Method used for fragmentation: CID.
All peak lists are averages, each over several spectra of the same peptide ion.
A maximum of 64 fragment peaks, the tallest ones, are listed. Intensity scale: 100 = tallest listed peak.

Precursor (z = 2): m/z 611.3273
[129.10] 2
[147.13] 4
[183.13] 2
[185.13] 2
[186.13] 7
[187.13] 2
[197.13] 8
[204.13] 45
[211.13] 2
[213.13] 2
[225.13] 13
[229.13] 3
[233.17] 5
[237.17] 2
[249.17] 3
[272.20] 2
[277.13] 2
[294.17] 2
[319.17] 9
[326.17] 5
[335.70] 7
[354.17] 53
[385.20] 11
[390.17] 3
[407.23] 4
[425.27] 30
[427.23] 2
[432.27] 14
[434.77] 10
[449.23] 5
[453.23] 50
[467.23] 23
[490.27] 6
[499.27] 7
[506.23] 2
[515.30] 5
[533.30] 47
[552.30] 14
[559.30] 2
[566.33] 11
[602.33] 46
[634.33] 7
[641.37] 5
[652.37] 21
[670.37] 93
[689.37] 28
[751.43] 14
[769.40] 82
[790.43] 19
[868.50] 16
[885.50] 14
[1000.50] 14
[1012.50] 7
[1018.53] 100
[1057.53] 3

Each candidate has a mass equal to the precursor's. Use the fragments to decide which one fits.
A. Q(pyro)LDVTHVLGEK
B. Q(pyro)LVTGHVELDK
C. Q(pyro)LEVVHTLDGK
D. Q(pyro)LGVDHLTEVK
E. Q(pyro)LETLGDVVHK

Choose C, Q(pyro)LEVVHTLDGK.

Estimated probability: 99%
Marked peaks: 129.10 = y1-H2O, 197.13 = a2, 204.13 = y2, 225.13 = b2, 319.17 = y3, 326.17 = a3, 354.17 = b3, 385.20 = y7 2+, 434.77 = y8 2+, 453.23 = b4, 467.23 = internal-HTLD, 490.27 = y9-H2O 2+, 499.27 = y9 2+, 515.30 = y5-H2O, 533.30 = y5, 552.30 = b5, 602.33 = precursor-H2O 2+, 652.37 = y6-H2O, 670.37 = y6, 689.37 = b6, 751.43 = y7-H2O, 769.40 = y7, 790.43 = b7, 868.50 = y8, 885.50 = b8-H2O, 1000.50 = b9-H2O, 1018.53 = b9, 1057.53 = b10-H2O